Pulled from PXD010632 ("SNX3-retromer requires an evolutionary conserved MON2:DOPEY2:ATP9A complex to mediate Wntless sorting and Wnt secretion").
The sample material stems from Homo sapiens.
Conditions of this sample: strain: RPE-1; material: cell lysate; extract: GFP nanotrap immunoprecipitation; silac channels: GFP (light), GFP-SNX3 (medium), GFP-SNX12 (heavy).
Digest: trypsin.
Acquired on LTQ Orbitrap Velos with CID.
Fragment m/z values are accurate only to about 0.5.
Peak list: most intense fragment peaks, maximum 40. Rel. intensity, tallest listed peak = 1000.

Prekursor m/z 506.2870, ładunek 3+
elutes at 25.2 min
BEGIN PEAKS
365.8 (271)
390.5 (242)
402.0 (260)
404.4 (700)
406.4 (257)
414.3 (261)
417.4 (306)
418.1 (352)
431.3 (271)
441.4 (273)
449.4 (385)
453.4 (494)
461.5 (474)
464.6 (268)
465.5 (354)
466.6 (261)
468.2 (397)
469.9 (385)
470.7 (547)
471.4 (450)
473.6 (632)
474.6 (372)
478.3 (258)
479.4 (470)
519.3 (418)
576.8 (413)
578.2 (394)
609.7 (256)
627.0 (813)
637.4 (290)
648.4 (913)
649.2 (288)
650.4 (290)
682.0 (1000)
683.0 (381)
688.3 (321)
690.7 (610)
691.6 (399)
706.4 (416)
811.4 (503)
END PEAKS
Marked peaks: y(6)++ = 406.4, b(4)-H2O = 431.3, b(4) = 449.4, y(4) = 519.3, y(10)++ = 627.0, y(5) = 648.4, y(5) isotope = 649.2, b(11)++ = 682.0, b(6) = 706.4, y(6) = 811.4
Candidate: K(+8)QALEQYEEVK(+8)K(+8) 99%
Theoretical neutral mass: 1515.8359 Da
Bonds covered: 6 of 11
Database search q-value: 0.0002
Protein's organism: Homo sapiens
Precursor neutral mass: 1515.839 Da